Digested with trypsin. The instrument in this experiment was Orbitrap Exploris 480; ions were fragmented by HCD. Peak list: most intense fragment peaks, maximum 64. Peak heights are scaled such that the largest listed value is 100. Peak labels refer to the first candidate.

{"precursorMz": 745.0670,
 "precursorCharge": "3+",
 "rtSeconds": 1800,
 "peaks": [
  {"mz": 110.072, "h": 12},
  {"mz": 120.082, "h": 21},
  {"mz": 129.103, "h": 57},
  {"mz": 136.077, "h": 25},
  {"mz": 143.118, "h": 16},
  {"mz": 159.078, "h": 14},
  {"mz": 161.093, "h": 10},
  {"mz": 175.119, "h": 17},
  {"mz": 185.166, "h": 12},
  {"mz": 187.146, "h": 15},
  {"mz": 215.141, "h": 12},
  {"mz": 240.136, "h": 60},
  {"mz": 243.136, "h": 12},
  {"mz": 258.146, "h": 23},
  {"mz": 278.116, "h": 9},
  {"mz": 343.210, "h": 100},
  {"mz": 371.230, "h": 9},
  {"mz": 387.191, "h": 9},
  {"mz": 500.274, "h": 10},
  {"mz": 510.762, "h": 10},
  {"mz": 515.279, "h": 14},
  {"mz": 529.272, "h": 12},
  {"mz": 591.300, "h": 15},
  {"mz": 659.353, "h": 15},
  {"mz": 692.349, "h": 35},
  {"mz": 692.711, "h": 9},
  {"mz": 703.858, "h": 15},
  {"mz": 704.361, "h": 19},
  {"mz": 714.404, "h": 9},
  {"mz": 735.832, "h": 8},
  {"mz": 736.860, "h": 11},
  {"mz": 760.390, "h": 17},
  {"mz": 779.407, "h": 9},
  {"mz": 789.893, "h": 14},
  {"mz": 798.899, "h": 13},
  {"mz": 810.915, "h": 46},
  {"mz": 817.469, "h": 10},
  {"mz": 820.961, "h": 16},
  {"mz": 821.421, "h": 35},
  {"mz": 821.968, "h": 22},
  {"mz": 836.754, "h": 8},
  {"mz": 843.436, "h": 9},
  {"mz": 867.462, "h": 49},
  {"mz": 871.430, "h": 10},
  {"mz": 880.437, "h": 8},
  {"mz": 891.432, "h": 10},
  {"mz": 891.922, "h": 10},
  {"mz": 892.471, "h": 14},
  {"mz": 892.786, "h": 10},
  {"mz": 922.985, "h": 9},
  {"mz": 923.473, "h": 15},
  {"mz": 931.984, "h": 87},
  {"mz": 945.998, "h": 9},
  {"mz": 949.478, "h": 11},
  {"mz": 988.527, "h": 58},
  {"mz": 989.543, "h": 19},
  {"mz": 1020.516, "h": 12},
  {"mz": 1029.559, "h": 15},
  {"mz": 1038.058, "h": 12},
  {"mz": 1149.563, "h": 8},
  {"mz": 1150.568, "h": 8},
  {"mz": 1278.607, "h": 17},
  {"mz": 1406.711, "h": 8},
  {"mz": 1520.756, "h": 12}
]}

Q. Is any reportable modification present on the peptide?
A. None.

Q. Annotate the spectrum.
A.
175.119,y1 +R
343.210,y3 +PA
529.272,y5 +AD
692.349,y6 +Y
949.478,y8 +KE
1020.516,y9 +A
510.762,y9^2+
1149.563,y10 +E
1278.607,y11 +E
1406.711,y12 +K
703.858,y12^2+
760.390,y13^2+ +L
810.915,y14^2+ +T
867.462,y15^2+ +I
931.984,y16^2+ +E
988.527,y17^2+ +I
659.353,y17^3+
1038.058,y18^2+ +V
159.078,b2 +GT
258.146,b3 +V
371.230,b4 +I
500.274,b5 +E
714.404,b7 +IT
945.998,b17^2+
922.985,y16-H2O^2+
923.473,y16-NH3^2+
1029.559,y18-NH3^2+
240.136,b3-H2O
187.146,internal IT-CO
215.141,internal IT
243.136,internal IE
387.191,internal KEE
136.077,Y immonium
704.361,y12^2+ 13C
1150.568,y10 13C

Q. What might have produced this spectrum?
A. GTVIEITLKEEAKEYADPAR (0.99)